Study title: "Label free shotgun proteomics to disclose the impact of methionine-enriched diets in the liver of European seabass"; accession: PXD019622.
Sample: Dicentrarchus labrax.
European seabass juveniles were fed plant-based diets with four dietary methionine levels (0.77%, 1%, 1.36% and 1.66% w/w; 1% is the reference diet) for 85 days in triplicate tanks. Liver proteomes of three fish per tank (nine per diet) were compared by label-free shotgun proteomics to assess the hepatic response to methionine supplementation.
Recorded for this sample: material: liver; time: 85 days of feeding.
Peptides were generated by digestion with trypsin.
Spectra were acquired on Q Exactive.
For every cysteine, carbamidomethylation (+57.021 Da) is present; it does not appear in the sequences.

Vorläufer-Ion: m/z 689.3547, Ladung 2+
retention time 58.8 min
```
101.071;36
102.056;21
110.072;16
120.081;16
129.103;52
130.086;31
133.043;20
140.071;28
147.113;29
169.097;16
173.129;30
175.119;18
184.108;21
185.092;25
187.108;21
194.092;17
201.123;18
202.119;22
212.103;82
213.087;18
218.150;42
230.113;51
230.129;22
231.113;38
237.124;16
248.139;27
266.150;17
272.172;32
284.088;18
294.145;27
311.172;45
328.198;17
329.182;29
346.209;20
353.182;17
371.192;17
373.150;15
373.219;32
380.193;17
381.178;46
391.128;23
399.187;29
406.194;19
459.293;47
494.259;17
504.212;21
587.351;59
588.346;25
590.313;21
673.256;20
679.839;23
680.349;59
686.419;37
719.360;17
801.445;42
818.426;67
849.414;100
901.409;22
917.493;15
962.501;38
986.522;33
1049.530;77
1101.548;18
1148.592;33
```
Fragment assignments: y1 +K (147.113) | y2 +A (218.150) | y3 +Q (346.209) | y4 +L (459.293) | y7 +CTE (849.414) | y8 +L (962.501) | y9 +S (1049.530) | y10 +V (1148.592) | b2 +QT (230.113) | b3 +V (329.182) | y1-H2O (129.103) | y1-NH3 (130.086) | y2-NH3 (201.123) | y3-H2O (328.198) | b2-H2O (212.103) | b2-NH3 (213.087) | b3-H2O (311.172) | b4-NH3 (399.187) | b8-H2O (901.409) | a1 (101.071) | a2 (202.119) | precursor-H2O++ (680.349) | internal VS-H2O (169.097) | internal VS (187.108) | internal ELQ-H2O (353.182) | internal ELQ (371.192) | internal CTE (391.128) | internal LCTE (504.212) | immonium E (102.056) | immonium C(cam) (133.043)
Candidate: QTVSLCTELQAK
How sure: near certain
Modifications: only the fixed ones | Molecular formula: C57H100N16O21S | Matched intensity: 54% | Backbone bonds with an ion: 8 of 11 | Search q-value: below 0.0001